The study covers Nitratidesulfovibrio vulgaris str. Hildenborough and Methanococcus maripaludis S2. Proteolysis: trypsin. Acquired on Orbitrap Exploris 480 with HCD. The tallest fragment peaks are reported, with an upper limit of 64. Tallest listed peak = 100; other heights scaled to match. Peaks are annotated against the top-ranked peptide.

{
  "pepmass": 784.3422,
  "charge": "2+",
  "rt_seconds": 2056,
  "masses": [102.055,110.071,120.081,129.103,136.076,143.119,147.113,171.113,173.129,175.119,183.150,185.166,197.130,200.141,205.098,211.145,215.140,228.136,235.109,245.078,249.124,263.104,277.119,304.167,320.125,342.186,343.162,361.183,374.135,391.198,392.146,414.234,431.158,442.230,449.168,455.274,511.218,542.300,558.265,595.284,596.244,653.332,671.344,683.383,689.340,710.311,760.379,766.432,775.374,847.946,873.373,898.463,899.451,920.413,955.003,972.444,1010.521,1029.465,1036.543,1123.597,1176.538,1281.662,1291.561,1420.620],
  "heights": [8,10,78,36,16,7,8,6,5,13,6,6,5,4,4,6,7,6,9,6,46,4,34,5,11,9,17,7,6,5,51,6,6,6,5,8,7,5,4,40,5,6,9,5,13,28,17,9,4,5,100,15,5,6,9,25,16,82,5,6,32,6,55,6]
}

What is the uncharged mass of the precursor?
1566.670 Da, from (m/z − 1.00728) × 2.

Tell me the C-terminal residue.
Arginine, R.

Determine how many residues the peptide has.
It contains 13 residues.

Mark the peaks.
175.12: y1
361.18: y3
595.28: y5
710.31: y6
873.37: y7
972.44: y8
1029.47: y9
1176.54: y10
1291.56: y11
277.12: b2
392.15: b3
374.14: b3-18
249.12: a2
205.10: int FG
235.11: int SF
245.08: int ED
263.10: int DF
304.17: int FGV
320.13: int DFG
449.17: int EDFG
102.06: Imm-E
120.08: Imm-F
136.08: Imm-Y

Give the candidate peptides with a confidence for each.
{"FEDFGVYDSFGER": "99%"}

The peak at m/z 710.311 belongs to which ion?
Peak m/z 710.311 -> y6: the last 6 residues (DSFGER), charge 1+.